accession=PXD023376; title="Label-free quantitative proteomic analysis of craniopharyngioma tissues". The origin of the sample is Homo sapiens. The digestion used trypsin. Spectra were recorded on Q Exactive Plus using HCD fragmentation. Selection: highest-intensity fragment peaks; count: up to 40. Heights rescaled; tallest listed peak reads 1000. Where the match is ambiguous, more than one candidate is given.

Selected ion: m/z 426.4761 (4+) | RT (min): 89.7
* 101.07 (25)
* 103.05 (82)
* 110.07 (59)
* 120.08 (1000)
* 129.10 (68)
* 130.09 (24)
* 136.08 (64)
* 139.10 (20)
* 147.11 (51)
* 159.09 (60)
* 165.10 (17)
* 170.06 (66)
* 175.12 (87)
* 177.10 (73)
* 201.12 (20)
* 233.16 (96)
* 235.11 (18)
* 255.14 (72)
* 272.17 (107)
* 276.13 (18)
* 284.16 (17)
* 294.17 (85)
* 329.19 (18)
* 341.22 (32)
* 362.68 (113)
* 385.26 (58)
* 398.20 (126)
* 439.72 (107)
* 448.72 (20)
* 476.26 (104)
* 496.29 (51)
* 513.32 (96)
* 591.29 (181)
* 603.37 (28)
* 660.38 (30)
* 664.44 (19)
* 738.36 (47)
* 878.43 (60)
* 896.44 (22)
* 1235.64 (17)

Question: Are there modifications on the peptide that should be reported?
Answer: None to report.

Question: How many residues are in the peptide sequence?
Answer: 14 residues long.

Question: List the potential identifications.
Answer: RHPGFEATFFQLPR, confident

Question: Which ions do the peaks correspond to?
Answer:
imm(Q) 101.07
imm(H) 110.07
imm(F) 120.08
y1+ 175.12
y2-NH3+ 255.14
y2+ 272.17
int. FQ 276.13
b2+ 294.17
b6++ 362.68
y3+ 385.26
b7++ 398.20
b8-H2O++ 439.72
b8++ 448.72
y4-NH3+ 496.29
y4+ 513.32
y5+ 660.38
b8-H2O+ 878.43
b8+ 896.44

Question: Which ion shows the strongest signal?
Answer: The peak at m/z 120.08 is the ion imm(F), which here means the immonium ion of phenylalanine.